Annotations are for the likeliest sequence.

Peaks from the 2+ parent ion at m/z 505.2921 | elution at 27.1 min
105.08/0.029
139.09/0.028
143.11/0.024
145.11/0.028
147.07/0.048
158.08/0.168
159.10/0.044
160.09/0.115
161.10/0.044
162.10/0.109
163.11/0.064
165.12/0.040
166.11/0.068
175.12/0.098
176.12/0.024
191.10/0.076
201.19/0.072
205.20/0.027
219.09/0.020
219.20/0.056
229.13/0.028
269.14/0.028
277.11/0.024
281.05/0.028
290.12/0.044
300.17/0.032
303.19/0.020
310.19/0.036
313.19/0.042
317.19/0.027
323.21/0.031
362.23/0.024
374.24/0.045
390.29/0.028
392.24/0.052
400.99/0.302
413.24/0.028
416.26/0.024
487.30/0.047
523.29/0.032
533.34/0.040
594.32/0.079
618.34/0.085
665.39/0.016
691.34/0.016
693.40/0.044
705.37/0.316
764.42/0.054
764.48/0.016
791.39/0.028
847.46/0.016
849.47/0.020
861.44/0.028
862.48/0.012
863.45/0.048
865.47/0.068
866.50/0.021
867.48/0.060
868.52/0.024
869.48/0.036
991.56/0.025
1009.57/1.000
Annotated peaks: y1 = 175.12, y3 = 317.19, y4 = 416.26, y5 = 487.30, y6 = 618.34, b1 = 392.24, b2 = 523.29, b3 = 594.32, b4 = 693.40, b5 = 764.42, y2-NH3 = 229.13, y3-NH3 = 300.17
Interpretation: (itraq8)-SMAVAAR (confidence 90%)
PTMs: an iTRAQ 8-plex tag on the N-terminus
Elemental formula: C35[13C]7H76N13[15N]O12S
Calculated mass: 1008.5693 Da
Bonds covered: 6 of 6
Neutral mass: 1008.570 Da

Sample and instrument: Organism of origin: Homo sapiens. Proteins were cut into peptides with trypsin. The peptides were measured on TripleTOF 5600.